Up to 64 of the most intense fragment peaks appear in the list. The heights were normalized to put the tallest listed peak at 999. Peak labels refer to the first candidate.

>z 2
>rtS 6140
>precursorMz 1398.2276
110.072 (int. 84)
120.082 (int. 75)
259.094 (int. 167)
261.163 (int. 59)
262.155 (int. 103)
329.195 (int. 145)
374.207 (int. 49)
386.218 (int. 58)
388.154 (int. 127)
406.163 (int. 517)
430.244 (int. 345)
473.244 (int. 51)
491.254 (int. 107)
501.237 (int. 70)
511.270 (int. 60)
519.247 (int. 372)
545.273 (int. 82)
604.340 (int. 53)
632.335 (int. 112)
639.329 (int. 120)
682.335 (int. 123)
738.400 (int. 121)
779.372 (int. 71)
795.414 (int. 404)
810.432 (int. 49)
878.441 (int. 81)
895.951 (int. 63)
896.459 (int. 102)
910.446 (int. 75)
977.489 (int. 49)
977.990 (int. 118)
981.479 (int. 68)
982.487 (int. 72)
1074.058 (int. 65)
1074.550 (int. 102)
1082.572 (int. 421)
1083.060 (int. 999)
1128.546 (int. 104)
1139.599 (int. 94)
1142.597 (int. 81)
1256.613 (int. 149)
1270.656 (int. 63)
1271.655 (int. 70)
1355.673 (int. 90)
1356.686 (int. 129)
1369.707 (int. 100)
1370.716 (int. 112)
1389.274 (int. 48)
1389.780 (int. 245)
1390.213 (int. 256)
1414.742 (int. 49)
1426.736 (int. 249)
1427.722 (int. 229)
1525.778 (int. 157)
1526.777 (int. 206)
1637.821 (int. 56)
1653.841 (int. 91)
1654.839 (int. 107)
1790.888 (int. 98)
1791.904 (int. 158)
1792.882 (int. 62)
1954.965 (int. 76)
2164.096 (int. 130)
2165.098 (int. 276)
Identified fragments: [(110.072, "H immonium"), (120.082, "F immonium"), (259.094, "b2"), (261.163, "int FL"), (329.195, "y3"), (374.207, "int PIY"), (388.154, "b3-H2O"), (406.163, "b3"), (430.244, "y4"), (491.254, "a4"), (501.237, "b4-H2O"), (511.270, "int PIYH"), (519.247, "b4"), (545.273, "y5"), (604.340, "a5"), (632.335, "b5"), (639.329, "int PIYHQ"), (682.335, "y6"), (738.400, "int PIYHQV"), (795.414, "y7"), (895.951, "y16^2+"), (896.459, "y16^2+ isotope"), (910.446, "y8"), (977.489, "y17^2+"), (981.479, "y9"), (982.487, "y9 isotope"), (1074.058, "y19-NH3^2+"), (1082.572, "y19^2+"), (1128.546, "y10"), (1142.597, "b9"), (1256.613, "y11"), (1270.656, "b10"), (1271.655, "b10 isotope"), (1355.673, "y12"), (1356.686, "y12 isotope"), (1369.707, "b11"), (1370.716, "b11 isotope"), (1426.736, "y13"), (1525.778, "y14"), (1526.777, "y14 isotope"), (1653.841, "y15"), (1654.839, "y15 isotope"), (1790.888, "y16"), (1791.904, "y16 isotope"), (2164.096, "y19"), (2165.098, "y19 isotope")]
Call: EEFLIPIYHQVAVQFADLHDTPGR
ID confidence: 0.90
Modified residues: none
Monoisotopic mass: 2794.4079 Da
Backbone bonds with an ion: 19 of 23
Protein match: Acetyl-CoA carboxylase 1 (ACACA, Q13085)
Position in protein: 2172-2195
Precursor neutral mass: 2794.441 Da
Order taken from the database: P6-I7, P22-R24

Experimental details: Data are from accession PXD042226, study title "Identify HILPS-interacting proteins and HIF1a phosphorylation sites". Biological source: Homo sapiens. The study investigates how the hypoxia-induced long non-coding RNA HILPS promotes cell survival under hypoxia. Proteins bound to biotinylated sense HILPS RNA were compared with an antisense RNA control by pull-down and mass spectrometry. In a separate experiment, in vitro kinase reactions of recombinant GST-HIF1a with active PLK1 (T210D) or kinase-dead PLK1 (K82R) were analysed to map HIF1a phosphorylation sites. Conditions of this sample: material: RNA pull-down eluate; treatment: bait: biotinylated sense HILPS RNA. Proteins were proteolysed with trypsin. Instrument and fragmentation method: Q Exactive, HCD.